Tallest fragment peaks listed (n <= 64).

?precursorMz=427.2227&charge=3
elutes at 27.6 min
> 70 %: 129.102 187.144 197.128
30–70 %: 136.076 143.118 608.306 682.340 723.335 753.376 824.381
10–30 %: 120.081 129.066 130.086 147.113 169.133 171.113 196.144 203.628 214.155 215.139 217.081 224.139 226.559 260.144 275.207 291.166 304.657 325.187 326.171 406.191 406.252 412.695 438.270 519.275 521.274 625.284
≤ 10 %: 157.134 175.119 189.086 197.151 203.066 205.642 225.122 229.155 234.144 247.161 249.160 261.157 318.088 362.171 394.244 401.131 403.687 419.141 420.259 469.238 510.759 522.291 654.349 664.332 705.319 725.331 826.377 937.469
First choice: QITLTDSDMKK (99%)
Mods: none | Calculated mass: 1278.6490 Da | Error: -2.1 ppm | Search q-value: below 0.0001 | Protein: Flagellin (Ferpe_1852, H9UEF9) | Residues: 15-25
Interpreted peaks:
- y1-H2O, 129.102
- y1-NH3, 130.086
- y1, 147.113
- y3^2, 203.628
- a2, 214.155
- b2-H2O, 224.139
- b2-NH3, 225.122
- y2, 275.207
- y5^2, 304.657
- b3-H2O, 325.187
- b3-NH3, 326.171
- y6^2, 362.171
- y7-H2O^2, 403.687
- y3, 406.252
- y7^2, 412.695
- TDSD internal, 419.141
- b4-H2O, 438.270
- y8^2, 469.238
- y9-H2O^2, 510.759
- y4, 521.274
- y5, 608.306
- b6-H2O, 654.349
- y6-H2O, 705.319
- y6, 723.335
- y7, 824.381
- y8, 937.469

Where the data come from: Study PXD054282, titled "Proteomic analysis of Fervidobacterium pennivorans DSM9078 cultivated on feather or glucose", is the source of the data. The sample under study is from Fervidobacterium pennivorans DSM 9078. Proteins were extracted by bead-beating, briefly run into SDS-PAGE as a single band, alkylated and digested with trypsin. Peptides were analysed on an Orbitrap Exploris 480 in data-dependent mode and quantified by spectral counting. Sample conditions: strain: DSM 9078; genome: CP003260. The digest was prepared with trypsin. MS used: Orbitrap Exploris 480.